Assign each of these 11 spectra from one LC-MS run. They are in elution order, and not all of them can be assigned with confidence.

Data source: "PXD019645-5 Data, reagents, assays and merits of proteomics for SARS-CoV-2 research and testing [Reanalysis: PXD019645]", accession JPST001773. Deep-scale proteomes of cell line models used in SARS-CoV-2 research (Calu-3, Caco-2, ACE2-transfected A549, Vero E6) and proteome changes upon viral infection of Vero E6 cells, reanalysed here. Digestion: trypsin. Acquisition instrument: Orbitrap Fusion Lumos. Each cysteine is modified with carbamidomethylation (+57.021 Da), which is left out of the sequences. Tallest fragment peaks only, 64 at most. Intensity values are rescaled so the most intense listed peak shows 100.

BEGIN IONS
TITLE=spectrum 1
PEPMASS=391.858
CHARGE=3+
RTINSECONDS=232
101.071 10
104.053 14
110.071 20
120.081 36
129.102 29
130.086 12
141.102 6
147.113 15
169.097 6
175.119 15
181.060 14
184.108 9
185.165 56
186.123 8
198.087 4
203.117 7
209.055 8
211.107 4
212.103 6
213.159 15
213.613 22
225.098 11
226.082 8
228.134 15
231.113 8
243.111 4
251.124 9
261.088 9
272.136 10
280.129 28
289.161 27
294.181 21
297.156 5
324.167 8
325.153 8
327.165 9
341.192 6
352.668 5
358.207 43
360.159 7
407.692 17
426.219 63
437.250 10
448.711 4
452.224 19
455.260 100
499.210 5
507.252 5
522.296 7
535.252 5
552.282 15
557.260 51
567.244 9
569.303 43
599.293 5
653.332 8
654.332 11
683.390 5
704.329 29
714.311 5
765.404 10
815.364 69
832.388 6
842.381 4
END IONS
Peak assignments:
- 101.07: a1
- 104.05: imm(M)
- 110.07: imm(H)
- 120.08: imm(F)
- 175.12: y1
- 213.61: y3^2+
- 225.10: b2-18
- 226.08: b2-17
- 228.13: int(VQ)
- 243.11: b2
- 272.14: y2-17
- 289.16: y2
- 324.17: b3-18
- 325.15: b3-17
- 352.67: y5^2+
- 426.22: y3
- 452.22: b4-18
- 557.26: y4
- 599.29: b5-18
- 704.33: y5
- 815.36: y6-17
- 832.39: y6
First choice: QNVQFMHNR
Assignment confidence: 99%
Lower-ranked matches: -

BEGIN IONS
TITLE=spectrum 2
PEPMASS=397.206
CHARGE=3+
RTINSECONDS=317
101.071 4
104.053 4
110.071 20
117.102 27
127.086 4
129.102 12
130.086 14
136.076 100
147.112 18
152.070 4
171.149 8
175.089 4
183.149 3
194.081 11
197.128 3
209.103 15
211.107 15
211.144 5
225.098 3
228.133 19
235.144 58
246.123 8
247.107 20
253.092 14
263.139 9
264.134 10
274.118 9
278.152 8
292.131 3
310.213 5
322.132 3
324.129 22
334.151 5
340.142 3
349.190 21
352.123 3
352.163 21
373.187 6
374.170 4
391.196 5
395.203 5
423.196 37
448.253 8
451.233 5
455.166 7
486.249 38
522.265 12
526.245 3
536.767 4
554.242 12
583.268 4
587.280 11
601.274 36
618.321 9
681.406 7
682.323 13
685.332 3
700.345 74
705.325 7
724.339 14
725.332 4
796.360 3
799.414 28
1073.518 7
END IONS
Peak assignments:
- 101.07: imm(Q)
- 104.05: imm(M)
- 110.07: imm(H)
- 129.10: y1-18
- 130.09: y1-17
- 136.08: imm(Y)
- 147.11: y1
- 209.10: int(HA)
- 211.11: b2-17
- 225.10: int(DH-28)
- 228.13: b2
- 235.14: int(YV-28)
- 253.09: int(DH)
- 263.14: int(YV)
- 278.15: y2
- 324.13: int(DHA)
- 340.14: int(HAM)
- 349.19: y3
- 352.16: int(VDH)
- 373.19: b3-18
- 374.17: b3-17
- 391.20: b3
- 423.20: int(VDHA)
- 486.25: y4
- 536.77: y9-18^2+
- 583.27: y5-18
- 601.27: y5
- 700.35: y6
- 799.41: y7
First choice: VQYVVDHAMK
Assignment confidence: 99%
Lower-ranked matches: -

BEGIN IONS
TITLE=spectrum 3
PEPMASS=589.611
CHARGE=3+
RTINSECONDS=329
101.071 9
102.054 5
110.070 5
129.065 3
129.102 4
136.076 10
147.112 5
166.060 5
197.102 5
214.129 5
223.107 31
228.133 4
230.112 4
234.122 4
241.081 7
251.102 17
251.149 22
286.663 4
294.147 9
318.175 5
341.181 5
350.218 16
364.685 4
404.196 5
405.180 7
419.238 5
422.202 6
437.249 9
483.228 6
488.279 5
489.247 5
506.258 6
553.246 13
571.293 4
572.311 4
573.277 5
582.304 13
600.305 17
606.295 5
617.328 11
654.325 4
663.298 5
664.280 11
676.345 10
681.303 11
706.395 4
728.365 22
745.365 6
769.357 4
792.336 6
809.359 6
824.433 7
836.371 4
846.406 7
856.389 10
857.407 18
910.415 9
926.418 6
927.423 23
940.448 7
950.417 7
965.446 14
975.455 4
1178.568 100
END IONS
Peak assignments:
- 101.07: imm(Q)
- 102.05: imm(E)
- 110.07: imm(H)
- 129.10: y1-18
- 136.08: imm(Y)
- 147.11: y1
- 251.15: b2
- 294.15: y2
- 350.22: b3
- 364.69: b6^2+
- 404.20: y3-18
- 405.18: y6^2+
- 419.24: b4-18
- 422.20: y3
- 437.25: b4
- 489.25: y4-64
- 553.25: y4
- 582.30: b5-18
- 600.31: b5
- 664.28: y5-17
- 681.30: y5
- 728.37: b6
- 745.37: y6-64
- 792.34: y6-17
- 809.36: y6
- 846.41: y7-64
- 857.41: b7
- 910.42: y7
- 940.45: b8-18
- 975.46: y8-64
First choice: IHVSYQETQQMQM(ox)K
Assignment confidence: 99%
Lower-ranked matches: -

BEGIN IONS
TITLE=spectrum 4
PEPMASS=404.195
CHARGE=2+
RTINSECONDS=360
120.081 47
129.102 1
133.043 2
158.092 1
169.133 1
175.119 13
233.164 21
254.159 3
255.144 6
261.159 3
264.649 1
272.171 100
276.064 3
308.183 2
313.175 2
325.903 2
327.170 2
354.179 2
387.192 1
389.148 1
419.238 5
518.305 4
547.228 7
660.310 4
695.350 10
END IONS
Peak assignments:
- 120.08: imm(F)
- 158.09: y1-17
- 175.12: y1
- 254.16: y2-18
- 255.14: y2-17
- 272.17: y2
- 389.15: b4
- 419.24: y3
First choice: MAADFPR
Assignment confidence: 25%
Lower-ranked matches: -

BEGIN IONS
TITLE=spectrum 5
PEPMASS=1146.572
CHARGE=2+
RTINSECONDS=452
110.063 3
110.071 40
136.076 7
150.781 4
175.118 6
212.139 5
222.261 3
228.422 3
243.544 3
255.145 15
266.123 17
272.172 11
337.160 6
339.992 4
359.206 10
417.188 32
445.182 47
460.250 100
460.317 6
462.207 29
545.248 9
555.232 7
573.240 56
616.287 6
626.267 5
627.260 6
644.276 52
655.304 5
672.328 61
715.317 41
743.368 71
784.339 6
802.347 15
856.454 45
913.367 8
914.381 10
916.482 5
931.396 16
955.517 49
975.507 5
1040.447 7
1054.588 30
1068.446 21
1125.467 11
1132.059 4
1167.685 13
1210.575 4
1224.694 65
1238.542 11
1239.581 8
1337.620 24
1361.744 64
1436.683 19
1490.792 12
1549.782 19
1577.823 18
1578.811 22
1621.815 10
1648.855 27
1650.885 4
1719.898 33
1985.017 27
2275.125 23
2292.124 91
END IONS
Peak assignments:
- 110.07: imm(H)
- 136.08: imm(Y)
- 175.12: y1
- 255.15: y2-17
- 266.12: int(HQ)
- 272.17: y2
- 337.16: int(HQA)
- 359.21: y3
- 417.19: a4
- 445.18: b4
- 460.25: y4
- 545.25: a5
- 555.23: b5-18
- 573.24: b5
- 616.29: a6
- 626.27: b6-18
- 644.28: b6
- 655.30: y6-17
- 672.33: y6
- 715.32: b7
- 743.37: y7
- 784.34: b8-18
- 802.35: b8
- 856.45: y8
- 913.37: b9-18
- 931.40: b9
- 955.52: y9
- 1040.45: a10
- 1054.59: y10
- 1068.45: b10
- 1125.47: b11
- 1224.69: y12
- 1238.54: b12
- 1337.62: b13
- 1361.74: y13
- 1436.68: b14
- 1490.79: y14
- 1549.78: b15
- 1577.82: y15
- 1648.86: y16
- 1719.90: y17
- 1985.02: y19
- 2292.12: precursor
First choice: SGYHQAASEHGLVVIAPDTSPR
Assignment confidence: 99%
Lower-ranked matches: -

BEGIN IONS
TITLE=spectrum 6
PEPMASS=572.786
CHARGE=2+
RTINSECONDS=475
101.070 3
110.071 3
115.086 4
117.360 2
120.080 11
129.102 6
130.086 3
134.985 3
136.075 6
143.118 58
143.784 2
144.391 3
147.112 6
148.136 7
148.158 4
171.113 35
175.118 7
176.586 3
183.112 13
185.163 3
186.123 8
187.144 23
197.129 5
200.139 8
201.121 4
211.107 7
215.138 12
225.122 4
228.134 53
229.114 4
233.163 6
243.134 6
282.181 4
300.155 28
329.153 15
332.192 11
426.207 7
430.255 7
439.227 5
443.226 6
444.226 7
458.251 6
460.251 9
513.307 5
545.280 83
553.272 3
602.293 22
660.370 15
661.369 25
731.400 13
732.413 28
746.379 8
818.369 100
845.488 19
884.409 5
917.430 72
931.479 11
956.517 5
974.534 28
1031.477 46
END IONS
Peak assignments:
- 136.08: imm(Y)
- 175.12: y1
- 200.14: a2
- 211.11: b2-17
- 228.13: b2
- 439.23: y3
- 602.29: y4
- 818.37: y6
- 917.43: y7
- 1031.48: y8
First choice: INVSEYTYR
Assignment confidence: 90%
Lower-ranked matches: -

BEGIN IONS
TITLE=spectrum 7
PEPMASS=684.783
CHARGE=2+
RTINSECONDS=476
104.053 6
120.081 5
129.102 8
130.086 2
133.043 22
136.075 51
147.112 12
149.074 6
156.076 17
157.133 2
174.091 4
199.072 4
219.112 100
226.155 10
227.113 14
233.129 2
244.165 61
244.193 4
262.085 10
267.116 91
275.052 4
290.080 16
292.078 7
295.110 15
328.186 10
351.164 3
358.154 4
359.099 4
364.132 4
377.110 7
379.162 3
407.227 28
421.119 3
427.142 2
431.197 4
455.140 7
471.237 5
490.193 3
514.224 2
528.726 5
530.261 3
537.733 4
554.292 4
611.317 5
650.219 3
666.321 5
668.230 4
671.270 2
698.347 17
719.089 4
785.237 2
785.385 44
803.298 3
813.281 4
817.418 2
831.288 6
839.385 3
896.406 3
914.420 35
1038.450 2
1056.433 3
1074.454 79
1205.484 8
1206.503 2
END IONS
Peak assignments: no ion series assigned
First choice: unknown

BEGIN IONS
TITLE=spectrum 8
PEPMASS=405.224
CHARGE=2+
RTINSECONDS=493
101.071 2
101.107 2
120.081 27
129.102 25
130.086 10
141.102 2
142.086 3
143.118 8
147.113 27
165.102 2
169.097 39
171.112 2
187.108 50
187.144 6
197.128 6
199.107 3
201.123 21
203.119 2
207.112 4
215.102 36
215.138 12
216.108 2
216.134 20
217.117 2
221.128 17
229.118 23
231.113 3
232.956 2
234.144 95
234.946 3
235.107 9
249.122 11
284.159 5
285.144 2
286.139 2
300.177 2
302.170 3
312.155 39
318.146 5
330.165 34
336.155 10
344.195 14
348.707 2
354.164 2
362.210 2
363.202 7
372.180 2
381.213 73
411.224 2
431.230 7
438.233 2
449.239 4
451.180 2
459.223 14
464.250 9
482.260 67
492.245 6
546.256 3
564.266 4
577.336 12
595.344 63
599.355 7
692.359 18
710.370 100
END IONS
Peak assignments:
- 101.11: imm(K)
- 120.08: imm(F)
- 129.10: y1-18
- 130.09: y1-17
- 147.11: y1
- 187.11: a2
- 187.14: int(LT-28)
- 197.13: int(LT-18)
- 201.12: int(DL-28)
- 207.11: int(FS-28)
- 215.10: b2
- 215.14: int(LT)
- 216.11: b2 iso1
- 216.13: y2-18
- 217.12: y2-17
- 221.13: int(TF-28)
- 229.12: int(DL)
- 231.11: int(TF-18)
- 234.14: y2
- 235.11: int(FS)
- 249.12: int(TF)
- 312.16: int(DLT-18)
- 318.15: int(TFS-18)
- 330.17: int(DLT)
- 336.16: int(TFS)
- 344.20: int(LTF-18)
- 362.21: int(LTF)
- 363.20: y3-18
- 381.21: y3
- 411.22: b4-18
- 449.24: int(LTFS)
- 464.25: y4-18
- 482.26: y4
- 577.34: y5-18
- 595.34: y5
- 692.36: y6-18
- 710.37: y6
First choice: VDLTFSK
Assignment confidence: 99%
Lower-ranked matches: -

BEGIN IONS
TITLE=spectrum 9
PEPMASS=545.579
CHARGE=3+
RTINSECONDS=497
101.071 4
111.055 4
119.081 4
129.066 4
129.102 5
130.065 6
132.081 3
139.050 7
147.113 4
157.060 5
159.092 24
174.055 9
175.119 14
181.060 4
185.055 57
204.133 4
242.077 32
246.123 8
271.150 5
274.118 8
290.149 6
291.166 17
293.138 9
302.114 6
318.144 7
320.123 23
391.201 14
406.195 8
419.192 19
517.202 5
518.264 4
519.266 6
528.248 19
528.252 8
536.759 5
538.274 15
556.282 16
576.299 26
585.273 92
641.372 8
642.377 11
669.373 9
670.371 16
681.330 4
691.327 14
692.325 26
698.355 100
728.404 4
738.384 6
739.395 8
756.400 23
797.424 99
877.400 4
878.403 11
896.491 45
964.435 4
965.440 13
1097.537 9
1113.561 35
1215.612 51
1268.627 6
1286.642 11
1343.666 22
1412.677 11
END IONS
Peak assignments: no ion series assigned
First choice: none found

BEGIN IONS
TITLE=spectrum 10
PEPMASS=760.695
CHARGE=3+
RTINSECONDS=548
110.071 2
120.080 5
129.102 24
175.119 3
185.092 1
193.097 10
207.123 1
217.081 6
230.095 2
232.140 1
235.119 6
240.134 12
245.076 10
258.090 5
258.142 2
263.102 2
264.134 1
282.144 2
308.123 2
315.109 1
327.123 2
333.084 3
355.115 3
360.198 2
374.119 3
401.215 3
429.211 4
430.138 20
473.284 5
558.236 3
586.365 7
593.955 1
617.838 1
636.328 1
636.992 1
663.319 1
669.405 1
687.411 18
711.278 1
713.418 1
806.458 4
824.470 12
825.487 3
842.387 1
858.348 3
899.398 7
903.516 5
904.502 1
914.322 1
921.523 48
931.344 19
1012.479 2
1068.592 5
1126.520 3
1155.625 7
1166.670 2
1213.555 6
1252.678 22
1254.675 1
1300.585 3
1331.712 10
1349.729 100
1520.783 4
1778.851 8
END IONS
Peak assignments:
- 110.07: imm(H)
- 120.08: imm(F)
- 175.12: y1
- 185.09: int(PS)
- 207.12: int(PH-28)
- 217.08: a2
- 230.10: int(PC-28)
- 232.14: y2
- 235.12: int(PH)
- 240.13: int(EK-18)
- 245.08: b2
- 258.09: int(PC)
- 258.14: int(EK)
- 264.13: int(PPS-18)
- 282.14: int(PPS)
- 315.11: int(PCG)
- 333.08: int(CGD)
- 360.20: y3
- 374.12: b3
- 429.21: int(PPSF)
- 430.14: int(PCGD)
- 473.28: y4
- 586.37: y5
- 617.84: y11-18^2+
- 663.32: int(PPSFPH)
- 669.41: y6-18
- 687.41: y6
- 806.46: y7-18
- 824.47: y7
- 903.52: y8-18
- 904.50: y8-17
- 914.32: b8-17
- 921.52: y8
- 931.34: b8
- 1068.59: y9
- 1155.63: y10
- 1252.68: y11
- 1331.71: y12-18
- 1349.73: y12
- 1778.85: y16
First choice: DEEKPCGDPPSFPHTILQGR
Assignment confidence: 99%
Lower-ranked matches: -

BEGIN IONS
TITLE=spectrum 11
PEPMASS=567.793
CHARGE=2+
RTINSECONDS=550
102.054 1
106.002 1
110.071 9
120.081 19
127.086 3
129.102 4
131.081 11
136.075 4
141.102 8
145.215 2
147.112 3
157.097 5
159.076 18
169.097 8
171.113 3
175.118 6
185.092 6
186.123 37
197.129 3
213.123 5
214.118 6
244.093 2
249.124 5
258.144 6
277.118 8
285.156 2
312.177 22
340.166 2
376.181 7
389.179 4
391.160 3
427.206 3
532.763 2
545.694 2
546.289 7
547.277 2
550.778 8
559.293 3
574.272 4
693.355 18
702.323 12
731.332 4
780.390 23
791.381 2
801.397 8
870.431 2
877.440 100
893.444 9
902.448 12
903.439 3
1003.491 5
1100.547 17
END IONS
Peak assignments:
- 120.08: imm(F)
- 129.10: y1-18
- 131.08: a2
- 147.11: y1
- 157.10: int(PS-28)
- 159.08: b2
- 171.11: int(AV)
- 185.09: int(PS)
- 197.13: int(VP)
- 258.14: b3
- 285.16: int(GIN)
- 376.18: y3
- 389.18: int(PSFG)
- 546.29: y5
- 693.36: y6
- 780.39: y7
- 877.44: y8
First choice: SAVPSFGINDK
Assignment confidence: 99%
Lower-ranked matches: -